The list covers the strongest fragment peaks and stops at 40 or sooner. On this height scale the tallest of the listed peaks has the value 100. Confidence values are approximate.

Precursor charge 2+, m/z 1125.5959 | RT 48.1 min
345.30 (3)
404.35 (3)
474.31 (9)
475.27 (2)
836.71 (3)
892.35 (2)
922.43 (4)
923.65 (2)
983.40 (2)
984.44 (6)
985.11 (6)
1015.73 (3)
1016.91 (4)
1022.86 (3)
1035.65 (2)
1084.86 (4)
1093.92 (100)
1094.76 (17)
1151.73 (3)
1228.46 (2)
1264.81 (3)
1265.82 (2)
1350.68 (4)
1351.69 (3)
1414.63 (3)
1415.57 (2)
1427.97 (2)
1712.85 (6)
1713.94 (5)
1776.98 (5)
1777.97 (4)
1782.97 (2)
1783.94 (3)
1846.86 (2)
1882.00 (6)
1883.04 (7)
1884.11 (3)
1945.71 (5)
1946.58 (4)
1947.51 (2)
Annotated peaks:
  345.30 y3 +GIR
  474.31 y4 +E
  1414.63 y12
  404.35 b1 +[+304.2054]-V
  836.71 b2 +K[+304.2054]
  1022.86 b4 +GE
  1151.73 b5 +E
  1264.81 b6 +I
  1427.97 b7 +Y
  1776.98 b10 +SM[+15.9949]D
  475.27 y4 iso1
  1265.82 b6 iso1
  1415.57 y12 iso1
  1777.97 b10 iso1
Sequences that fit:
* [+304.2054]-VK[+304.2054]GEEIYSM[+15.9949]DEGIR, probability 0.90
Mass error: -2.2 ppm | Cleavages seen: 8 of 13 | Source protein: Importin 9 (Ipo9, D4A857)

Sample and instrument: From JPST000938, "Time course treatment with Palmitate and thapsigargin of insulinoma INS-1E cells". Source species: Rattus rattus. The sample: material: INS-1E insulinoma cells; strain: INS-1E. enzyme=trypsin. Fragment spectra were generated by CID and measured on LTQ Orbitrap Velos. MS2 resolution: low (0.5 m/z tolerance).